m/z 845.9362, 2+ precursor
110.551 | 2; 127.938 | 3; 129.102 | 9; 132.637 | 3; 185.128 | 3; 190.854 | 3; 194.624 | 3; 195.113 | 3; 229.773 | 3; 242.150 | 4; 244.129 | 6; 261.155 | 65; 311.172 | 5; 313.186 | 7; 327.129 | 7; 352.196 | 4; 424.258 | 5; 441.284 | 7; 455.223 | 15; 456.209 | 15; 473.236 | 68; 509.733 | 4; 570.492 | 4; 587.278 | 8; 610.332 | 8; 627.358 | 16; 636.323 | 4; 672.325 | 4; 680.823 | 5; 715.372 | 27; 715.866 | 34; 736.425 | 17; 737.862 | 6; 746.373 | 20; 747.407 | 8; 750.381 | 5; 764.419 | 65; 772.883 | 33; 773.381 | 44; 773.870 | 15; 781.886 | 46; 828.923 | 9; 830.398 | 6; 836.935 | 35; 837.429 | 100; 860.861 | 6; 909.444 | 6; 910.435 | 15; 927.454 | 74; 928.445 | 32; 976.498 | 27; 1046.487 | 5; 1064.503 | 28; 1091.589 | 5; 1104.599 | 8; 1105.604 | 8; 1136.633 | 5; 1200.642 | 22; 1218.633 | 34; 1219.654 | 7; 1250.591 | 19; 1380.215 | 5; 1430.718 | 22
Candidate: KALQWHPDKNPDNK
Probability: 99%
Mods: none
Calculated monoisotopic mass: 1689.8587 Da
Precursor error: -0.5 ppm
Backbone bonds with an ion: 11 of 13
Source protein: DnaJ homolog subfamily B member 2 (DNAJB2, P25686)
Location: 26-39
Organism: Homo sapiens
Observed mass: 1689.858 Da
Stretches of unproven order: L3-Q4, P11-D12
Explained peaks:
m/z 129.102: y1-H2O
m/z 185.128: internal AL
m/z 242.150: internal LQ
m/z 244.129: y2-NH3
m/z 261.155: y2
m/z 313.186: internal ALQ
m/z 327.129: internal NPD
m/z 424.258: b4-NH3
m/z 441.284: b4
m/z 455.223: y4-H2O
m/z 456.209: y4-NH3
m/z 473.236: y4
m/z 587.278: y5
m/z 610.332: b5-NH3
m/z 627.358: b5
m/z 680.823: y11-H2O 2+
m/z 715.372: y6
m/z 715.866: b12 2+
m/z 736.425: a6
m/z 737.862: y12-NH3 2+
m/z 746.373: y12 2+
m/z 764.419: b6
m/z 772.883: b13 2+
m/z 773.381: y13-NH3 2+
m/z 781.886: y13 2+
m/z 830.398: y7
m/z 836.935: prec-H2O 2+
m/z 837.429: prec-NH3 2+
m/z 909.444: y8-H2O
m/z 910.435: y8-NH3
m/z 927.454: y8
m/z 976.498: b8
m/z 1046.487: y9-H2O
m/z 1064.503: y9
m/z 1104.599: b9
m/z 1105.604: b9 13C
m/z 1200.642: b10-H2O
m/z 1218.633: b10
m/z 1250.591: y10
m/z 1430.718: b12

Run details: Source organism: Homo sapiens. The enzyme used for digestion was trypsin. Fragmentation technique: HCD.